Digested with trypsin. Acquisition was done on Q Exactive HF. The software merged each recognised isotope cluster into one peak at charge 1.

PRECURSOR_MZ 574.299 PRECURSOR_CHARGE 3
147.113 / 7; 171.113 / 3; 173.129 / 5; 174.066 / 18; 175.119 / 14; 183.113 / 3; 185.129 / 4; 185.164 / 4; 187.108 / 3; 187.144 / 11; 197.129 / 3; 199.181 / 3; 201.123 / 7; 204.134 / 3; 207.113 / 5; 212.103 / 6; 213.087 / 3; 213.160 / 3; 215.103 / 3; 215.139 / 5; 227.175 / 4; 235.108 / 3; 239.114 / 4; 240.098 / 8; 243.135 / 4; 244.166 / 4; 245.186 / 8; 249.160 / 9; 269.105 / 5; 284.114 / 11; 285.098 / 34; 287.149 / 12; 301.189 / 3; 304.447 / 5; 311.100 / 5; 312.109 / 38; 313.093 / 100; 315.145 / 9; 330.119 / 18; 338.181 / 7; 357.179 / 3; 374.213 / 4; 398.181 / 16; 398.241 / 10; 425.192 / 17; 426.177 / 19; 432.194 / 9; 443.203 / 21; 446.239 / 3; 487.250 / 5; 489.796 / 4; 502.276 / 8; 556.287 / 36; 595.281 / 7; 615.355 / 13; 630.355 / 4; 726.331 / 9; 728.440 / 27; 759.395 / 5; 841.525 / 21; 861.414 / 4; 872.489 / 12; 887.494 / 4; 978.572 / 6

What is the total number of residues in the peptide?
14 residues long.

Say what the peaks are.
175.119	y1+ +R
374.213	y3+ +QA
502.276	y4+ +Q
615.355	y5+ +I
728.440	y6+ +L
841.525	y7+ +L
978.572	y8+ +H
489.796	y8++
240.098	b2+ +[Gln->pyro-Glu]-QQ
212.103	a2+

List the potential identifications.
[Gln->pyro-Glu]-QQINEM[Oxidation]HLLIQQAR
Est. probability: 99%
Next best: nothing close

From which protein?
Exosome complex component 10 (EXOSC10, Q01780), residues 564 to 577.

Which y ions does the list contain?
y1, y3, y4, y5, y6, y7 and y8.